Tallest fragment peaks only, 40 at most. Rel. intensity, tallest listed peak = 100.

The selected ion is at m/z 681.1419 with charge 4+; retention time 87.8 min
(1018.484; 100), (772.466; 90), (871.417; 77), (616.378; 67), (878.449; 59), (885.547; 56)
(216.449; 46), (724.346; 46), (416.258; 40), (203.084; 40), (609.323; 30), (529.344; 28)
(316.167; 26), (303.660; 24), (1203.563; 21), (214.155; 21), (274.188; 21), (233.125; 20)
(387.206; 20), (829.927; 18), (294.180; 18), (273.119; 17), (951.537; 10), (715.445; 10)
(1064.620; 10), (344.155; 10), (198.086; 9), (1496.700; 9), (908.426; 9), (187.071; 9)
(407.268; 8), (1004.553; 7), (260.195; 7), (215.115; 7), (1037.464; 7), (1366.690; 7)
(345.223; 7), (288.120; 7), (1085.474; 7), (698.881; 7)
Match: AMIALDGTPNKGKLGANAILGVSIAVAR [highly likely, 90%]
Elemental formula: C119H209N35O35S; Calculated monoisotopic mass: 2720.5371 Da; Precursor mass error: +0.5 ppm; Share of listed intensity explained: 37%; Bonds covered: 10 of 27; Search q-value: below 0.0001; Organism: Streptococcus mutans; Residues whose order the peaks leave open: A1-M2, L5-I19, V26-R28
Matched peaks:
| m/z | ion |
|---|---|
| 345.223 | y3+ |
| 416.258 | y4+ |
| 529.344 | y5+ |
| 616.378 | y6+ |
| 715.445 | y7+ |
| 772.466 | y8+ |
| 885.547 | y9+ |
| 203.084 | b2+ |
| 316.167 | b3+ |
| 387.206 | b4+ |

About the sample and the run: The biological source of the sample is Streptococcus mutans serotype C. Bligh and Dyer protein extraction, trypsin/Lys-C digestion, nanoLC on C18 with a 260 min gradient, Q Exactive HF Orbitrap, label-free, data-dependent acquisition. Experimental condition: material: cytoplasmic membrane; medium: Terleckyj defined medium; genotype: wild type. Peptides were produced with trypsin as the protease. Instrument used: Q Exactive HF.